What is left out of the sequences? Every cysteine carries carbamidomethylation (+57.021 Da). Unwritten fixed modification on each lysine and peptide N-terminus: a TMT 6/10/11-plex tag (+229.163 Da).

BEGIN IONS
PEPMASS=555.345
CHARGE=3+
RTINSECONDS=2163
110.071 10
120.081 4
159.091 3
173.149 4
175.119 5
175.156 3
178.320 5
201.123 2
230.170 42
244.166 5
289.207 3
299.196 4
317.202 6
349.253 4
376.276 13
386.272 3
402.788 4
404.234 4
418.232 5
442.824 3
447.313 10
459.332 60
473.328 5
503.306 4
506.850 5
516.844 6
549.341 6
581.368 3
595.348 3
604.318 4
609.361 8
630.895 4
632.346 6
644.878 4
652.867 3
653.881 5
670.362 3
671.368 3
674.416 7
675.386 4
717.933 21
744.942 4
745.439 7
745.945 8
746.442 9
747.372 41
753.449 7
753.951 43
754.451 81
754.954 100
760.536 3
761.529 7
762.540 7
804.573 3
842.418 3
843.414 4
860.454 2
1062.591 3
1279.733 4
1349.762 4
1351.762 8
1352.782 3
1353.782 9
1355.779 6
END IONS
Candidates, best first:
1) SSVEDIKAK [near certain, 98%]
Mods: only the fixed ones | Intensity explained: 35% | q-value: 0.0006
Peak assignments: {"230.17": "intact tag", "289.21": "a1", "317.20": "b1", "376.28": "y1", "402.79": "y3 2+", "404.23": "b2", "447.31": "y2", "459.33": "y4 2+", "503.31": "b3", "516.84": "y5 2+", "549.34": "precursor-H2O 3+", "581.37": "y6 2+", "609.36": "b7 2+", "630.90": "y7 2+", "632.35": "b4", "644.88": "b8 2+", "674.42": "y8 2+", "747.37": "b5", "804.57": "y3", "860.45": "b6"}

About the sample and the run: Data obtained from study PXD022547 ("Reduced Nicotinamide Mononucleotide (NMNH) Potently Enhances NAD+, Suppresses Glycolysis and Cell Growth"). The sample is from Homo sapiens. Experimental condition: material: cultured cells. Enzyme used for proteolysis: trypsin. The fragmentation method was HCD, and the measurements were made on Orbitrap Fusion Lumos.